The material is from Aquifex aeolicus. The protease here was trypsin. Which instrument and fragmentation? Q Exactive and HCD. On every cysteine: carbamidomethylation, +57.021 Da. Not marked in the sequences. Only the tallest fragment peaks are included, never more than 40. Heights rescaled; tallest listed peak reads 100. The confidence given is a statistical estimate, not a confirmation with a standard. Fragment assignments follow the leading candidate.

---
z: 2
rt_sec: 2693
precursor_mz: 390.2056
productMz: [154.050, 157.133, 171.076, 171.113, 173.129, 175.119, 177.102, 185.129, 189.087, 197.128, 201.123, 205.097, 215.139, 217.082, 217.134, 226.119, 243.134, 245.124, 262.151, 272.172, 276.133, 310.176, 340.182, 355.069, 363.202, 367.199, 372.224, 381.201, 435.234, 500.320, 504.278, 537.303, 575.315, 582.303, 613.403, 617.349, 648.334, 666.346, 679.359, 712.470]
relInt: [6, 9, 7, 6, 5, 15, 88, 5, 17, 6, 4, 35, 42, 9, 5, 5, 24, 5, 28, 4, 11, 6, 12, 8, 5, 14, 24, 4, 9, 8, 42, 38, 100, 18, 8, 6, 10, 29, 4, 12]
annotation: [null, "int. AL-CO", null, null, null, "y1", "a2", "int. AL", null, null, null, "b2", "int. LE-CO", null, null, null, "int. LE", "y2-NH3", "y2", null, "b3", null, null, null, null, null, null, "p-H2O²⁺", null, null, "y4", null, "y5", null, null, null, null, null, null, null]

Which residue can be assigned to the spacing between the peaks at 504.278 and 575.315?
Taking the difference yields 71.037, in agreement with alanine (A), residue mass 71.037.

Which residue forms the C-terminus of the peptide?
It is arginine (R).

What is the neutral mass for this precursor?
(m/z − 1.00728) × 2 = 778.397 Da.

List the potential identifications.
GFALESR
Confidence in the match: probable, 95%
Another precursor seems to contribute: SELEVIKPQK (3+), giving 217.08 b2; 372.22 y3; 500.32 y4; 613.40 y5; 712.47 y6